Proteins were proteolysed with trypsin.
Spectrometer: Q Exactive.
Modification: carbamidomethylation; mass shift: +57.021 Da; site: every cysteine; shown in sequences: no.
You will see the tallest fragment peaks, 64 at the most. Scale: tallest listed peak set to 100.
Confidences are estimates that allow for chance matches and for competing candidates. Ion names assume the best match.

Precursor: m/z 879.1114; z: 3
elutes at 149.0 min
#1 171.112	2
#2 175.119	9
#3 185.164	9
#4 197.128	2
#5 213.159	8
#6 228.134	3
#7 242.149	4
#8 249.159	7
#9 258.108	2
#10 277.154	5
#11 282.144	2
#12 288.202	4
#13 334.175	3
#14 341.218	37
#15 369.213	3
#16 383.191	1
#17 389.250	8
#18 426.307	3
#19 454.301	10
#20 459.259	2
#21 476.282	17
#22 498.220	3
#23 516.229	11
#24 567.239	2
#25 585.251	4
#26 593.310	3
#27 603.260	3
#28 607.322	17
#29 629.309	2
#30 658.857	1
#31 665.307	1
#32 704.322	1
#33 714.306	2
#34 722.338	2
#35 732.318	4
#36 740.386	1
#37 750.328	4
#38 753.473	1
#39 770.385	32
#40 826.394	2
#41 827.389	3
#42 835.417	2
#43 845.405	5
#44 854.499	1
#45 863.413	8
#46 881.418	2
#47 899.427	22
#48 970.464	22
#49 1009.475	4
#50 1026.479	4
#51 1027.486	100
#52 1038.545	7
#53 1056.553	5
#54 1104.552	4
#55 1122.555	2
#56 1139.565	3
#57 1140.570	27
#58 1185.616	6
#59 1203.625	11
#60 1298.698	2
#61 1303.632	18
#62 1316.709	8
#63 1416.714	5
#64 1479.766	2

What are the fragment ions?
175.119 (y1 +R), 288.202 (y2 +I), 389.250 (y3 +T), 476.282 (y4 +S), 607.322 (y5 +M), 770.385 (y6 +Y), 899.427 (y7 +E), 970.464 (y8 +A), 1027.486 (y9 +G), 1140.570 (y10 +L), 1303.632 (y11 +Y), 1416.714 (y12 +L), 213.159 (b2 +LV), 341.218 (b3 +Q), 454.301 (b4 +L), 459.259 (y4-NH3), 881.418 (y7-H2O), 1009.475 (y9-H2O), 1122.555 (y10-H2O), 1026.479 (y18-NH3++), 185.164 (a2), 426.307 (a4), 171.112 (internal-LG), 228.134 (internal-VQ), 242.149 (internal-QL), 249.159 (internal-LY-CO), 258.108 (internal-GAE), 277.154 (internal-LY), 334.175 (internal-YLG)

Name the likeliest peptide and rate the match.
LVQLP[+15.9949]TTTDSFLYLGAEYMSTIR - fairly high, 90%

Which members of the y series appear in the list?
y1, y2, y3, y4, y5, y6, y7, y8, y9, y10, y11 and y12.

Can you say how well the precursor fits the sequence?
The m/z calculates to 879.1156, so the error is -4.8 ppm.

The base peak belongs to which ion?
At m/z 1027.486 the ion is y9, which denotes the last 9 residues (GAEYMSTIR), charge 1+.

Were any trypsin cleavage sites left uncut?
Count: 0.